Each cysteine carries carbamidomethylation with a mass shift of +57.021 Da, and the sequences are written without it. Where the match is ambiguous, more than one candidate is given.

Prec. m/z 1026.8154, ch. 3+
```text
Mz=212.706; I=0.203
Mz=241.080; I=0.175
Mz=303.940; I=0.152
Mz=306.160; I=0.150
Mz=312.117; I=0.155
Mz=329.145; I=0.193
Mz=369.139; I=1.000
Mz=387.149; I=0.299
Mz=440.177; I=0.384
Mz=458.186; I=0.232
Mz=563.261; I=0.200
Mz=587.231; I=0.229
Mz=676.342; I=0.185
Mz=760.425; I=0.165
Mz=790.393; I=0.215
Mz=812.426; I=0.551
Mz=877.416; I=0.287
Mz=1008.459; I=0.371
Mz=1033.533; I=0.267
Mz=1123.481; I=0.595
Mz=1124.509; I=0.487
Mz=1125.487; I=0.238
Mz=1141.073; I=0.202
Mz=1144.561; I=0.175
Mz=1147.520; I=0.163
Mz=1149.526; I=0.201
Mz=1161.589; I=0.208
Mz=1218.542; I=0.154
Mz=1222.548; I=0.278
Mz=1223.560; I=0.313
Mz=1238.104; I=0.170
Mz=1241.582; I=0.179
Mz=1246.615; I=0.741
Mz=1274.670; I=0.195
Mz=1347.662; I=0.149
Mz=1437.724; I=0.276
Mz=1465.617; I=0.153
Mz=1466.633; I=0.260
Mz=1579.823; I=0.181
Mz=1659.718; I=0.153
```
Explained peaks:
- 760.425: y7
- 1033.533: y9 +CL
- 1161.589: y10 +Q
- 1274.670: y11 +L
- 1437.724: y12 +Y
- 1579.823: y14 +AA
- 1246.615: y23++
- 387.149: b3 +EEQ
- 458.186: b4 +A
- 587.231: b5 +E
- 1144.561: y10-NH3
- 1238.104: y23-NH3++
- 241.080: b2-H2O
- 369.139: b3-H2O
- 440.177: b4-H2O
- 329.145: EQA internal
Peptide: EEQAEPDGTEVADKAAYLQCLNSADLLK - 90%
PTMs: only the fixed ones; Formula: C130H208N34O50S; Mass error: -8.3 ppm; Intensity explained: 45%; Bonds covered: 9 of 27; Taxon: Mus musculus; Residues whose order the peaks leave open: E1-Q3, P6-K14, C20-L21, N22-K28
Likely interfering peptide: LKEAQNTCAMLTTFNEVDMSNIQEMR/3 at m/z 1025.47, with y2 306.160, y4 563.261, y5 676.342, y7 877.416, y8 1008.459, y9 1123.481, b10 1147.520, y10 1222.548

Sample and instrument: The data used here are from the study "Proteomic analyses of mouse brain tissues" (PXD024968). Organism(s): Mus musculus. Proteins were cut into peptides with trypsin. The spectra come from Q Exactive HF, and fragmentation was by HCD.